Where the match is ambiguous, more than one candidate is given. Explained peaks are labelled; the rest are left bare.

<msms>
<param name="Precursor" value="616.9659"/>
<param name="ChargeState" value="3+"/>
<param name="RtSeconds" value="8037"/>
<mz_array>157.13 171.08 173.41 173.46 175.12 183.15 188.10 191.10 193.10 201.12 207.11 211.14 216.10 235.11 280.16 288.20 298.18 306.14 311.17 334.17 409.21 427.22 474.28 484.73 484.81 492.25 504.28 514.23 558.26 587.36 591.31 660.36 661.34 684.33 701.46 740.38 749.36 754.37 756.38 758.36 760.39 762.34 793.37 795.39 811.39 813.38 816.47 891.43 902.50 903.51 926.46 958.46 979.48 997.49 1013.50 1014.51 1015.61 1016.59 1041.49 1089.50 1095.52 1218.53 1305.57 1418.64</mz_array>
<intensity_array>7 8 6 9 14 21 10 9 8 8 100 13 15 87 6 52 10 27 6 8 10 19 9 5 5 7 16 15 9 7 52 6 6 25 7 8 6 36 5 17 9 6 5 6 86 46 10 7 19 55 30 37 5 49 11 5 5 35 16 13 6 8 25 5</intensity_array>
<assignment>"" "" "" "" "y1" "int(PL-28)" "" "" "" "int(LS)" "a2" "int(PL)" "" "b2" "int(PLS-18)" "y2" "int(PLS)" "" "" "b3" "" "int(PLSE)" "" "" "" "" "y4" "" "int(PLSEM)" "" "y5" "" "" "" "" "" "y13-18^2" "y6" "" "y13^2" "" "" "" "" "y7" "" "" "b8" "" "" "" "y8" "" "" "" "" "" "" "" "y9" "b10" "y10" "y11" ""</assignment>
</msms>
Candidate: AYVPLSEMFGYSTDLR
Match confidence: 0.99
PTMs: none | Elemental formula: C84H125N19O26S | Calculated monoisotopic mass: 1847.8764 Da | Precursor neutral mass: 1847.876 Da | Stretches of unproven order: A1-Y2, P4-L5, T13-D14

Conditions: Experimental condition: material: cell lysate; treatment: vehicle (DMSO); time: 4 h. Proteolytic enzyme: trypsin. Acquisition instrument: Orbitrap Fusion.